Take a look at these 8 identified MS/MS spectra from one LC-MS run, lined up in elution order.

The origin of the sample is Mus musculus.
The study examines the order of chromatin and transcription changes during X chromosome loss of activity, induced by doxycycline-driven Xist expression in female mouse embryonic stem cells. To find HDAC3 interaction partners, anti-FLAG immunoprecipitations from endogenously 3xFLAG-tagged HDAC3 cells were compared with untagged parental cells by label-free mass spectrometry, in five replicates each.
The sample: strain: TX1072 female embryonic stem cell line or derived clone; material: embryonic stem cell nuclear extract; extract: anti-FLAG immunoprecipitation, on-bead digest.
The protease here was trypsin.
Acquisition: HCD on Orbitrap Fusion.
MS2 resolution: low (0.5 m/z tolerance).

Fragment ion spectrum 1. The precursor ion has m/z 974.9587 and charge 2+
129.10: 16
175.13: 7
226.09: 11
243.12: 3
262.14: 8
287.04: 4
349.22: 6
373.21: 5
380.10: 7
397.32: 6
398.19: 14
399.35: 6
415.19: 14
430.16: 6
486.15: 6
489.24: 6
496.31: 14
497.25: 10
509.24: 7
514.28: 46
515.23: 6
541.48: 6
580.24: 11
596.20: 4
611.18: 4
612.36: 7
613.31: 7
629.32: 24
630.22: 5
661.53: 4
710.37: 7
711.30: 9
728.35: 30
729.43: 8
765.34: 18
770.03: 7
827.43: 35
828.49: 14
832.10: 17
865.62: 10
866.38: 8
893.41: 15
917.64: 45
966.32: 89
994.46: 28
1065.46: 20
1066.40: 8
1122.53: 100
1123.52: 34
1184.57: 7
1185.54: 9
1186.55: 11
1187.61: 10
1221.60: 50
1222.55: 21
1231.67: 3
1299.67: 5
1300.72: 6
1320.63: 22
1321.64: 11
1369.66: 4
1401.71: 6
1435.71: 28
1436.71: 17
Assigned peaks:
* 175.13 = y1
* 262.14 = y2
* 287.04 = b3
* 397.32 = b4-H2O
* 398.19 = b4-NH3
* 415.19 = b4
* 486.15 = a5
* 496.31 = b5-H2O
* 509.24 = y5
* 514.28 = b5
* 515.23 = b5 iso1
* 580.24 = y6
* 612.36 = b6-NH3
* 629.32 = b6
* 630.22 = b6 iso1
* 710.37 = b7-H2O
* 711.30 = b7-NH3
* 728.35 = b7
* 729.43 = b7 iso1
* 765.34 = y8
* 827.43 = b8
* 828.49 = b8 iso1
* 832.10 = y17++
* 893.41 = y9
* 917.64 = y19++
* 966.32 = prec-H2O++
* 994.46 = y10
* 1065.46 = y11
* 1066.40 = y11 iso1
* 1122.53 = y12
* 1123.52 = y12 iso1
* 1184.57 = b12
* 1221.60 = y13
* 1222.55 = y13 iso1
* 1320.63 = y14
* 1321.64 = y14 iso1
* 1369.66 = b14
* 1435.71 = y15
* 1436.71 = y15 iso1
Leading candidate: DGNKVDVVGATQGQAGSCSR 0.99
Matched intensity: 82%
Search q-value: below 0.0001

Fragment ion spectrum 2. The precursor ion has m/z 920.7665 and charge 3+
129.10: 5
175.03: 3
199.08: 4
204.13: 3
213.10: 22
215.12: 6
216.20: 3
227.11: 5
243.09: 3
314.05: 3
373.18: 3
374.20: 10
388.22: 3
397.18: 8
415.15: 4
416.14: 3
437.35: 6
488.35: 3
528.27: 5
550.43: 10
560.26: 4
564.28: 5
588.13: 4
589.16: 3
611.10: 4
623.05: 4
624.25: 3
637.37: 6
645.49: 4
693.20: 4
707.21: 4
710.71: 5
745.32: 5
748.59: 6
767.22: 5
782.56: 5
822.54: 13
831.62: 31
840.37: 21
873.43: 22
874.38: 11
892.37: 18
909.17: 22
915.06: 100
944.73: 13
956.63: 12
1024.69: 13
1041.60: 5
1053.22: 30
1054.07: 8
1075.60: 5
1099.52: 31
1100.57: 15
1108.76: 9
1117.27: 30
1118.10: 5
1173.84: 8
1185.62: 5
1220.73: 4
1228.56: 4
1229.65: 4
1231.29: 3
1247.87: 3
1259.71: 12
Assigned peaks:
* 175.03 = y1
* 243.09 = b2
* 374.20 = y4
* 397.18 = b4-H2O
* 415.15 = b4
* 437.35 = y9++
* 528.27 = b5
* 550.43 = y11++
* 560.26 = y6
* 645.49 = b12++
* 822.54 = b15-H2O++ or a8
* 831.62 = b15++
* 840.37 = y24+++
* 873.43 = y9
* 874.38 = y9 iso1
* 915.06 = prec-H2O+++
* 944.73 = b17++
* 1024.69 = y19++
* 1053.22 = y20++
* 1075.60 = b10-H2O
* 1099.52 = y11
* 1100.57 = y11 iso1
* 1117.27 = y21++
* 1173.84 = y22++
* 1228.56 = y12
* 1229.65 = b23++
* 1231.29 = y23++
* 1259.71 = y24++
Leading candidate: ELGDIQGHSRPVNEEPEPSEADAAGR 0.99
Matched intensity: 66%
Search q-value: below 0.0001

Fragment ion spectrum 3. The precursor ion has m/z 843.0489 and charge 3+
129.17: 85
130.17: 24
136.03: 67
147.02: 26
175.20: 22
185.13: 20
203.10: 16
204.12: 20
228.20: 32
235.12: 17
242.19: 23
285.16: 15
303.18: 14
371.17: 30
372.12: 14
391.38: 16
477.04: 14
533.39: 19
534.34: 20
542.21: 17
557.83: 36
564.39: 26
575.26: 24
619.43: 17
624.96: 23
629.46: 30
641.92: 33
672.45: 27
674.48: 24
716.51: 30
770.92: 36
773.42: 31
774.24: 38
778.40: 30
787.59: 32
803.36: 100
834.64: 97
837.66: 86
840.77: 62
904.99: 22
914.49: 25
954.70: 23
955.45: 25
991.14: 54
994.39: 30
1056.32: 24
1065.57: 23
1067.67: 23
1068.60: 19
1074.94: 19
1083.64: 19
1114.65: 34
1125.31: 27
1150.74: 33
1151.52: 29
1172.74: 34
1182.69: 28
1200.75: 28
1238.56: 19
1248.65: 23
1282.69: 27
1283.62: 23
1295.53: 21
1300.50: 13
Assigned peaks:
* 129.17 = y1-H2O
* 136.03 = Imm-Y
* 147.02 = y1
* 228.20 = b2
* 391.38 = b3
* 533.39 = y9++
* 575.26 = y5
* 674.48 = y6
* 787.59 = y7
* 954.70 = y16++
* 955.45 = b8
* 1065.57 = y9
* 1150.74 = y19++
Leading candidate: KVYNDGYDDDNYDYIVKNGEK 0.99
Matched intensity: 22%
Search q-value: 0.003

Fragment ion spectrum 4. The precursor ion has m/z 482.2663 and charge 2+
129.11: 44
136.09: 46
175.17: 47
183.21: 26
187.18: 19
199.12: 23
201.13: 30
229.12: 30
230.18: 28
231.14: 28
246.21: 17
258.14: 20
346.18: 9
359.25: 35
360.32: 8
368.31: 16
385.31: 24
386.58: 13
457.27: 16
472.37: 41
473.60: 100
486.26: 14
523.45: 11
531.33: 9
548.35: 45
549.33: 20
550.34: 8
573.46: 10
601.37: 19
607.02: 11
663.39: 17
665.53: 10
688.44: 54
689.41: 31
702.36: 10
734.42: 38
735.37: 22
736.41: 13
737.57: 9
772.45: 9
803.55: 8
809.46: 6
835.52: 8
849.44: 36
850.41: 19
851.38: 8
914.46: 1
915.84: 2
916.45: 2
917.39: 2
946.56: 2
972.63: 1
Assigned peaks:
* 175.17 = y1
* 229.12 = y2-NH3
* 246.21 = y2
* 258.14 = b2-H2O
* 346.18 = b3-NH3
* 359.25 = y3
* 360.32 = y3 iso1
* 472.37 = y4
* 473.60 = prec-H2O++
* 601.37 = y5
* 688.44 = y6
* 689.41 = y6 iso1
* 772.45 = b7-NH3
* 835.52 = y7
Leading candidate: QFSEILAR 0.99
Matched intensity: 40%
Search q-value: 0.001

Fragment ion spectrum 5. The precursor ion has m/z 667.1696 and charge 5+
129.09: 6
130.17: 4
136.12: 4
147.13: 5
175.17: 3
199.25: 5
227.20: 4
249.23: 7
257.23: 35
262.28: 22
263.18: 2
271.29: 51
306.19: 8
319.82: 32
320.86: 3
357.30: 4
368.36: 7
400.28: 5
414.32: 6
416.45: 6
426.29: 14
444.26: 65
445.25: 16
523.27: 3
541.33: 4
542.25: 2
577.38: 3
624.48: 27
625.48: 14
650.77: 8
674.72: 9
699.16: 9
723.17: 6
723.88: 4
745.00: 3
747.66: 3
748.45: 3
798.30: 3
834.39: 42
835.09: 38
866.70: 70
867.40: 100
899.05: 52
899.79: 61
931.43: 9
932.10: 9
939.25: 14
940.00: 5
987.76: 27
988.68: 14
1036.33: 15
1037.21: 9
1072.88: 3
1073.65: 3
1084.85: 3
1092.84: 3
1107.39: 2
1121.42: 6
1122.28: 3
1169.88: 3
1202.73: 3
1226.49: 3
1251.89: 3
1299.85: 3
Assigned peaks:
* 136.12 = Imm-Y
* 147.13 = y1
* 262.28 = b5-H2O++
* 271.29 = b5++
* 319.82 = b6++
* 357.30 = y3
* 368.36 = b7++
* 414.32 = y4
* 426.29 = b4-H2O
* 444.26 = b4
* 445.25 = b4 iso1
* 523.27 = b5-H2O
* 541.33 = b5
* 624.48 = y6
* 625.48 = y6 iso1
* 747.66 = y13++
* 834.39 = y22+++
* 866.70 = y23+++
* 899.05 = y24+++
* 931.43 = y25+++ or y9-H2O
* 1202.73 = y11
Leading candidate: REGTPPPPPPPRDLTETYKPRPLDPLGPLK 0.90
Matched intensity: 49%
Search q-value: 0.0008

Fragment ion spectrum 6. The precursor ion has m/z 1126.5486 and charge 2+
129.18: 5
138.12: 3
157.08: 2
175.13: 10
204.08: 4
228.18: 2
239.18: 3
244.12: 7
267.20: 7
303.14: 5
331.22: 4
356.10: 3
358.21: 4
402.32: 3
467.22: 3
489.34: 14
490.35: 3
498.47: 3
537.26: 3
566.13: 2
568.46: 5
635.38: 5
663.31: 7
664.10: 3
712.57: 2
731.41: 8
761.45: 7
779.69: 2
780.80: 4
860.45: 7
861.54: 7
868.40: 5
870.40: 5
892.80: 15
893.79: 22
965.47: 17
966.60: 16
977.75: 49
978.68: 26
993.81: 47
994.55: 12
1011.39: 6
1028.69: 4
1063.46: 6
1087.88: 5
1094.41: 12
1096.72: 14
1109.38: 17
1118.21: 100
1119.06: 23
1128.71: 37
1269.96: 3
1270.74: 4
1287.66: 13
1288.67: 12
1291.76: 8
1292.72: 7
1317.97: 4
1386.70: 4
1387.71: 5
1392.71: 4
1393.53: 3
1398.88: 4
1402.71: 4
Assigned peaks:
* 157.08 = y1-H2O
* 175.13 = y1
* 239.18 = a2
* 267.20 = b2
* 303.14 = y3
* 402.32 = y4
* 467.22 = b4
* 489.34 = y5
* 490.35 = y5 iso1
* 566.13 = b5
* 731.41 = y7
* 860.45 = y8
* 893.79 = y16++
* 965.47 = b8
* 993.81 = y18++
* 1287.66 = y12
* 1288.67 = y12 iso1
* 1392.71 = b12
* 1393.53 = b12 iso1
* 1402.71 = y13
Leading candidate: HEAEVQRDNLAEELESVAGR 0.99
Matched intensity: 29%
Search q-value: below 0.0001

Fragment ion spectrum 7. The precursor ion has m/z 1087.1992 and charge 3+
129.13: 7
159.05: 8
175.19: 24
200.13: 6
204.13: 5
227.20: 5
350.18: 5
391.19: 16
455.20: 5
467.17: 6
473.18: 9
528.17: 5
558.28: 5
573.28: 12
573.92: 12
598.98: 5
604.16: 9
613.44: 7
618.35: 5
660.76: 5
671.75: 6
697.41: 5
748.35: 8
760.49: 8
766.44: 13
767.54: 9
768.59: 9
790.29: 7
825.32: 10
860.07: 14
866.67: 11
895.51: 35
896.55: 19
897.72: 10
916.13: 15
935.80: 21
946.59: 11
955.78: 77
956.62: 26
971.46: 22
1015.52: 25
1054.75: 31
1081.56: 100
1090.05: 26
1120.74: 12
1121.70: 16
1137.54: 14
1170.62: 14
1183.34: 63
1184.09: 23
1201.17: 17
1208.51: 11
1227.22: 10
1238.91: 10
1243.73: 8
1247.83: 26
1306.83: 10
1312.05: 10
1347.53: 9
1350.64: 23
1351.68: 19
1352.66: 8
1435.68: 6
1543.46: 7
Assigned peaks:
* 175.19 = y1
* 200.13 = b2
* 391.19 = y3
* 573.28 = y9++
* 618.35 = b12++
* 748.35 = b7-H2O
* 766.44 = b7
* 895.51 = b8
* 896.55 = b8 iso1
* 946.59 = y16-H2O++
* 955.78 = y16++
* 971.46 = y8-H2O
* 1081.56 = prec-H2O+++
* 1183.34 = y21++
* 1247.83 = y22++
* 1306.83 = b24++
* 1312.05 = y23++
* 1347.53 = y24++
* 1350.64 = b13
* 1351.68 = b13 iso1
* 1435.68 = b26++
* 1543.46 = b28++
Leading candidate: AQPLRAEEPGVSDQSVFSSEREVLQESER 0.90
Matched intensity: 53%
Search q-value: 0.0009

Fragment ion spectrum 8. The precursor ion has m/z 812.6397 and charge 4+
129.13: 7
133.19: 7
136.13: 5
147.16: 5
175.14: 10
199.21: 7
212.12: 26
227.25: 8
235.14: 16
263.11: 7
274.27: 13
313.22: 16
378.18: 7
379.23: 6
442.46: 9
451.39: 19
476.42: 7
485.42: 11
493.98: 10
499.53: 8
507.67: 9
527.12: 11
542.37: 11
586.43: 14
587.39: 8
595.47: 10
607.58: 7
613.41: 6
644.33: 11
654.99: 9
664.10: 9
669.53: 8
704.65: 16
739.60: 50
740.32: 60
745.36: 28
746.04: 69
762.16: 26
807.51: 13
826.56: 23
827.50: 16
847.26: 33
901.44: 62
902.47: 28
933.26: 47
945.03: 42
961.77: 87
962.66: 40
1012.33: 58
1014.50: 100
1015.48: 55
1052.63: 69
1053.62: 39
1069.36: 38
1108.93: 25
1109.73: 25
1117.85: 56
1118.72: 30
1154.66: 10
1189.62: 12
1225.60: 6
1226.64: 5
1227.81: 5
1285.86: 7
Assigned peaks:
* 147.16 = a2
* 175.14 = y1 or b2
* 274.27 = y2
* 451.39 = b8++
* 507.67 = b9++
* 527.12 = y9++
* 595.47 = y10++
* 644.33 = b6
* 664.10 = b12++
* 704.65 = y12++
* 762.16 = y13++
* 826.56 = y7
* 847.26 = y15++
* 901.44 = b8
* 902.47 = b8 iso1
* 933.26 = y17++
* 961.77 = y18++
* 1012.33 = y19++
* 1014.50 = b9
* 1015.48 = b9 iso1
* 1052.63 = y9
* 1053.62 = y9 iso1
* 1069.36 = y20++
* 1117.85 = y21++
* 1189.62 = y10
* 1225.60 = b11
* 1226.64 = b11 iso1
Leading candidate: SSGFHQQELPNTGGDAVDAFHPEPVVQEVR 0.99
Matched intensity: 57%
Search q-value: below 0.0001